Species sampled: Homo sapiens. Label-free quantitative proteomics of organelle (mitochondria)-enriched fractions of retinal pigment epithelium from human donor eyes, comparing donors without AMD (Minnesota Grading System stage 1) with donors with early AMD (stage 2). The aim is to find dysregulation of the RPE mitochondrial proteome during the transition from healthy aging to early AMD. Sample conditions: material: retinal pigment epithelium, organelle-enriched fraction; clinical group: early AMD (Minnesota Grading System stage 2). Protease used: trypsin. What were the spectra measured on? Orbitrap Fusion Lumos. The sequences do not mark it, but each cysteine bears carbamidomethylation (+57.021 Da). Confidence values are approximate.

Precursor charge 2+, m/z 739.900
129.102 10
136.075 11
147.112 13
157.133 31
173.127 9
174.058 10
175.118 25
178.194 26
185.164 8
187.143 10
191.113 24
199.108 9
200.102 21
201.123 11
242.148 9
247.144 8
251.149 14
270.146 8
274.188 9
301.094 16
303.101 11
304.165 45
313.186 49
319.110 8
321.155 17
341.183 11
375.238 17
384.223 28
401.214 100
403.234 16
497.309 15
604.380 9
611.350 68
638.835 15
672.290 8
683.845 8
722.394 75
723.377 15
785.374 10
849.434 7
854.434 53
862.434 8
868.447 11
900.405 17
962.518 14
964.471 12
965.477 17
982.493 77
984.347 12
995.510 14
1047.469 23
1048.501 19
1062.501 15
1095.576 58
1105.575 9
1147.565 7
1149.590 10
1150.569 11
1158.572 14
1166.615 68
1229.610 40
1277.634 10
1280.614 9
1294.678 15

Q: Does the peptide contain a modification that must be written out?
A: No, none.

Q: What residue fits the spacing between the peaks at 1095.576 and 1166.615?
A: The gap is 71.039, which matches alanine (A), residue mass 71.037.

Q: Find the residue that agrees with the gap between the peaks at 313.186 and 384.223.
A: The interval measures 71.037 and matches alanine (A), residue mass 71.037.

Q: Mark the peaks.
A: 175.118 (y1), 304.165 (y2), 401.214 (y3), 611.350 (y5), 854.434 (y7), 982.493 (y8), 1095.576 (y9), 1166.615 (y10), 1294.678 (y11), 313.186 (b3), 384.223 (b4), 497.309 (b5), 868.447 (b8), 1149.590 (y10-NH3), 1277.634 (y11-NH3), 638.835 (y11-H2O²⁺), 157.133 (a2), 200.102 (int. QA), 242.148 (int. LQ)

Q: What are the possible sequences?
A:
* ALQALQNEPIPER - secure

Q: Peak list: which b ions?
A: b3, b4, b5 and b8.

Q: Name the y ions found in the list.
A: y1, y2, y3, y5, y7, y8, y9, y10 and y11.